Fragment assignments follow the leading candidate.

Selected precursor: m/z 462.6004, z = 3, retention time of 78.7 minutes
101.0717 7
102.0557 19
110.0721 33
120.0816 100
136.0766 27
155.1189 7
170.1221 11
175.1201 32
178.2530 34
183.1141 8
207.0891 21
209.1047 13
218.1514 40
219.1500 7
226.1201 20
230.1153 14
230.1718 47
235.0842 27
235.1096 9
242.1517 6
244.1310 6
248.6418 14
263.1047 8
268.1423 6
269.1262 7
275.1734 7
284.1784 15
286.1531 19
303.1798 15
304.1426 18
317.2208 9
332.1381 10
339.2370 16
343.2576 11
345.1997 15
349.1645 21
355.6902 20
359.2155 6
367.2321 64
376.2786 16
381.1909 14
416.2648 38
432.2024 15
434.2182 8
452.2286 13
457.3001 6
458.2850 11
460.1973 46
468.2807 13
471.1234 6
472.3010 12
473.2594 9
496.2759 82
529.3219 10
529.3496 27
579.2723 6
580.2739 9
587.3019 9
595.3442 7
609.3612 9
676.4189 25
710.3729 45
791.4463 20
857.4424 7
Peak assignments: 175.1201 -> y1 +R; 303.1798 -> y2 +Q; 416.2648 -> y3 +I; 529.3496 -> y4 +L; 676.4189 -> y5 +F; 791.4463 -> y6 +D; 367.2321 -> b1 +[TMT6plex]-H; 496.2759 -> b2 +E; 248.6418 -> b2 2+; 595.3442 -> b3 +V; 710.3729 -> b4 +D; 355.6902 -> b4 2+; 857.4424 -> b5 +F; 286.1531 -> y2-NH3; 339.2370 -> a1; 468.2807 -> a2; 235.1096 -> int(DF-CO); 242.1517 -> int(IQ); 263.1047 -> int(DF); 101.0717 -> Q immonium; 102.0557 -> E immonium; 110.0721 -> H immonium; 120.0816 -> F immonium; 230.1718 -> tag ion
What it could be: {"[TMT6plex]-HEVDFLIQR": 0.99}
Modified residues: a TMT 6/10/11-plex tag on the N-terminus
Molecular formula: C60[13C]4H101N16[15N]O17
Precursor error: +9.2 ppm
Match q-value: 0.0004
Protein match: ATPase (Dhaf_0055, B8FY19)
Location: 369-377
Measured neutral mass: 1384.779 Da
Stretches of unproven order: none

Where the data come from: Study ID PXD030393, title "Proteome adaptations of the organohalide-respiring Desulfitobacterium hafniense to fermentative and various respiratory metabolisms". The material is from Desulfitobacterium hafniense DCB-2. The digestion used trypsin. Instrument: Orbitrap Fusion Lumos, HCD.